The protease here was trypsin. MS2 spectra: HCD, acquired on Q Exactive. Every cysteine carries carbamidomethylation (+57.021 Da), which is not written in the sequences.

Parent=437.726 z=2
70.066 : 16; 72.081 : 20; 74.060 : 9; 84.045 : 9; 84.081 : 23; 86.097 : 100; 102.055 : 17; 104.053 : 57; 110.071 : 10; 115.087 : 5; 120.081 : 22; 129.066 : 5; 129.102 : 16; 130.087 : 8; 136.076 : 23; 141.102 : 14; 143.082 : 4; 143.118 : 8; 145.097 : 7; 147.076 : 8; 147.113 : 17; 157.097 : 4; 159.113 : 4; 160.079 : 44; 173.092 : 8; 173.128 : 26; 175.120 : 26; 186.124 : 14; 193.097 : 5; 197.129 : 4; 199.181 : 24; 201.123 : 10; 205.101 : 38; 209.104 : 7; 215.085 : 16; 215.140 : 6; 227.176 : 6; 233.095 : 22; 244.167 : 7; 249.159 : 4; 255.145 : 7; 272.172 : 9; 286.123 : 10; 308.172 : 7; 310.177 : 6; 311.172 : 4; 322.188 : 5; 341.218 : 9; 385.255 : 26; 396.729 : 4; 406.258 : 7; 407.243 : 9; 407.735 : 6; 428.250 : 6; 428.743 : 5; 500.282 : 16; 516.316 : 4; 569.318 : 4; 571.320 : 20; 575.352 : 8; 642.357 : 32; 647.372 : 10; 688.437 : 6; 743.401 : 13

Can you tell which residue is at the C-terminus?
Arginine (R)

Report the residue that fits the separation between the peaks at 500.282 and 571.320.
Spacing 71.038 -> alanine (A), residue mass 71.037.

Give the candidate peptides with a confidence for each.
1. MTAADIPR (confident)

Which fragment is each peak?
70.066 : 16 immonium P; 72.081 : 20 none; 74.060 : 9 immonium T; 84.045 : 9 none; 84.081 : 23 none; 86.097 : 100 immonium L/I; 102.055 : 17 none; 104.053 : 57 immonium M; 110.071 : 10 none; 115.087 : 5 internal AA-CO; 120.081 : 22 none; 129.066 : 5 none; 129.102 : 16 none; 130.087 : 8 none; 136.076 : 23 none; 141.102 : 14 none; 143.082 : 4 internal AA; 143.118 : 8 none; 145.097 : 7 internal TA-CO; 147.076 : 8 none; 147.113 : 17 none; 157.097 : 4 none; 159.113 : 4 none; 160.079 : 44 none; 173.092 : 8 internal TA; 173.128 : 26 none; 175.120 : 26 y1; 186.124 : 14 none; 193.097 : 5 none; 197.129 : 4 none; 199.181 : 24 none; 201.123 : 10 none; 205.101 : 38 a2; 209.104 : 7 none; 215.085 : 16 b2-H2O; 215.140 : 6 none; 227.176 : 6 none; 233.095 : 22 b2; 244.167 : 7 none; 249.159 : 4 none; 255.145 : 7 y2-NH3; 272.172 : 9 y2; 286.123 : 10 b3-H2O; 308.172 : 7 none; 310.177 : 6 none; 311.172 : 4 none; 322.188 : 5 none; 341.218 : 9 none; 385.255 : 26 y3; 396.729 : 4 none; 406.258 : 7 none; 407.243 : 9 none; 407.735 : 6 none; 428.250 : 6 none; 428.743 : 5 none; 500.282 : 16 y4; 516.316 : 4 none; 569.318 : 4 none; 571.320 : 20 y5; 575.352 : 8 none; 642.357 : 32 y6; 647.372 : 10 none; 688.437 : 6 none; 743.401 : 13 y7

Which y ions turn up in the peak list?
y1, y2, y3, y4, y5, y6 and y7.

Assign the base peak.
You are looking at immonium L/I at m/z 86.097, which corresponds to the immonium ion of leucine or isoleucine.

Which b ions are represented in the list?
b2.

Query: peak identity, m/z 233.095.
The ion at m/z 233.095 is b2, corresponding to the first 2 residues (MT), charge 1+.